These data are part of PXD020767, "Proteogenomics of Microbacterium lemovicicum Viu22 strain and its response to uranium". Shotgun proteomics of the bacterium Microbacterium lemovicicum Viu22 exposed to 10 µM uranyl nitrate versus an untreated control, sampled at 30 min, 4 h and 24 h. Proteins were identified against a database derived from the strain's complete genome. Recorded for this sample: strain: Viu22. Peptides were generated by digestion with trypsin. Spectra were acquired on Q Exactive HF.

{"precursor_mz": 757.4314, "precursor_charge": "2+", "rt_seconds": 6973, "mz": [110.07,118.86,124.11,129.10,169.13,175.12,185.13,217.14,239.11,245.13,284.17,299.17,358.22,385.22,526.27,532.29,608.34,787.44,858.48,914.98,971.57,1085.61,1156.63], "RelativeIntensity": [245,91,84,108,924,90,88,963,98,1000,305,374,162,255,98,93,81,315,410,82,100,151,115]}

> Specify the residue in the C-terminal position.
Residue: lysine (K).

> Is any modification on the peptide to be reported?
No, none to report.

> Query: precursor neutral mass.
From (m/z − 1.00728) × 2 we get 1512.848 Da.

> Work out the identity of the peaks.
- imm(H), 110.07
- y1-H2O, 129.10
- LA internal, 185.13
- a2, 217.14
- TH internal, 239.11
- b2, 245.13
- y2, 284.17
- LAN internal, 299.17
- b3, 358.22
- y3, 385.22
- b5-NH3, 526.27
- y4, 532.29
- y7, 787.44
- y8, 858.48
- y9, 971.57
- y10, 1085.61

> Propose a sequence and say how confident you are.
- LMLANLAAALFTHK, 0.99

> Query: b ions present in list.
b2 and b3.

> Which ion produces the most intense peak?
m/z 245.13, ion b2, the first 2 residues (LM), charge 1+.

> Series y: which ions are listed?
y2, y3, y4, y7, y8, y9 and y10.

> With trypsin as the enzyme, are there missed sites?
None were missed.